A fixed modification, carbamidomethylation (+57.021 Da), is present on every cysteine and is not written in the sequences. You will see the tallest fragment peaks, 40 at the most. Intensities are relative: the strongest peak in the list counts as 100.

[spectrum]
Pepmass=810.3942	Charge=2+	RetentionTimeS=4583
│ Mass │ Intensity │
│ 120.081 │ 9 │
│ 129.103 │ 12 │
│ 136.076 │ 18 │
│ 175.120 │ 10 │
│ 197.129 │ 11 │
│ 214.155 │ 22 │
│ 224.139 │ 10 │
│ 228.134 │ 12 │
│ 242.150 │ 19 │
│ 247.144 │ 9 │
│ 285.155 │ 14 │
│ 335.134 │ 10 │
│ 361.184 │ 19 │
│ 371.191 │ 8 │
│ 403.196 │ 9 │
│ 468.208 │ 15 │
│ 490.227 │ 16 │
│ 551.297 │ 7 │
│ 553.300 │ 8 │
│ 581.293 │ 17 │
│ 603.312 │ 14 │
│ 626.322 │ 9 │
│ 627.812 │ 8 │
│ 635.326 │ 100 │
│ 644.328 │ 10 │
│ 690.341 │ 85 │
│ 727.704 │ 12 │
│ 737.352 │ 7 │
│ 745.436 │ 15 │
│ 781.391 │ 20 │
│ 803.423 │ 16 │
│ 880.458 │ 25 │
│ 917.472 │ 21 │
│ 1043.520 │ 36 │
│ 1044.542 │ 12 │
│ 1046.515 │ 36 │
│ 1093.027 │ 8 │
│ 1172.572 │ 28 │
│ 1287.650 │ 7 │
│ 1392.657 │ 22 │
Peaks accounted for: 635.33 -> y6-NH3, 1043.52 -> y9, 1172.57 -> y10, 880.46 -> y8, 1392.66 -> y12, 781.39 -> y7, 136.08 -> imm(Y), 285.16 -> b3, 129.10 -> y1-H2O, 228.13 -> b2, 335.13 -> internal NGY, 551.30 -> y5
What it could be:
#1 INGYEYVETTTTTK [99%]
Mods: none; Calculated mass: 1618.7726 Da; Precursor error: +0.7 ppm; Share of listed intensity explained: 41%; From protein: Meiotic sister-chromatid recombination protein 3 (MSC3, Q05812); Taxon: Saccharomyces cerevisiae; Precursor neutral mass: 1618.774 Da

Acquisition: The biological material was derived from Saccharomyces cerevisiae. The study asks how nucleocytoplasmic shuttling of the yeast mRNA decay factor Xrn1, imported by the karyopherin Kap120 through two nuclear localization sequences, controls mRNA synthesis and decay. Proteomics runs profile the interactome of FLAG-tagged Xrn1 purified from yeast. Sample details: treatment: anti-FLAG pull-down (bait Xrn1-FLAG); extract: SDS-PAGE in-gel tryptic digest. Cleavage enzyme: trypsin. The peptide ions were fragmented by HCD; the mass spectrometer was Q Exactive.